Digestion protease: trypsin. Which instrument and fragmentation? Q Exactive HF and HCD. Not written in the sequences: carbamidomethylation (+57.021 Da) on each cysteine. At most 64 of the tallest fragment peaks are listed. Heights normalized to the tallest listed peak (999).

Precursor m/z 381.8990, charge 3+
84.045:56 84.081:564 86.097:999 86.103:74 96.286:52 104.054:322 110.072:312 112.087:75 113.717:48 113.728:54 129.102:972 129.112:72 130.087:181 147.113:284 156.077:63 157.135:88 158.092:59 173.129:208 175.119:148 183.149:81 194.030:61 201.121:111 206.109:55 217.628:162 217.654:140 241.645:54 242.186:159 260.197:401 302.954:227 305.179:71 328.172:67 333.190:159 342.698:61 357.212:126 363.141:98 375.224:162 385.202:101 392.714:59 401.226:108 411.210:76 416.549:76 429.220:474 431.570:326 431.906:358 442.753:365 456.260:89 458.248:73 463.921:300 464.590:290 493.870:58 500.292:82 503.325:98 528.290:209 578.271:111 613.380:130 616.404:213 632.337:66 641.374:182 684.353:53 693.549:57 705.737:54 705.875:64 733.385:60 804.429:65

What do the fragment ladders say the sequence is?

The neutral mass is 1142.675 Da for the 3+ precursor at m/z 381.8990.

y ladder, read from the C-terminal end, beginning with water plus a proton (19.018):
y1 147.113: +128.095 = K
y2 260.197: +113.084 = L/I
y3 375.224: +115.027 = D
y4 503.325: +128.101 = K
y5 616.404: +113.079 = L/I
From the final y ion to the whole peptide (MH+): 527.28 = a gap (residues unknown)

b ladder from the N-terminus, baseline proton = 1.007:
b? 328.172: +327.165 = a gap (residues unknown)
b? 429.220: +101.048 = T
b? 528.290: +99.070 = V
b? 641.374: +113.084 = L/I

Sequence with mass gaps: [327.165]TVLKDLK. L stands for leucine or isoleucine, which have the same mass.

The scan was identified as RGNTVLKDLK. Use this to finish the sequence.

The gap of 327.165 is RGN, calculated 327.166.
The whole peptide comes to 1142.677 Da, against 1142.675 measured.

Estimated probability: 99%
Fragment annotation:
86.10  Imm-L/I
129.10  y1-H2O
84.08  Imm-K-NH3
429.22  b4
260.20  y2
442.75  b8++
147.11  y1
616.40  y5
528.29  b5
641.37  b6
130.09  y1-NH3
375.22  y3
242.19  y2-H2O
613.38  a6
357.21  y3-H2O
401.23  a4
503.33  y4
500.29  a5
411.21  b4-H2O
112.09  Imm-R-NH3
129.11  a1
328.17  b3
156.08  b3-NH3++
206.11  b4-H2O++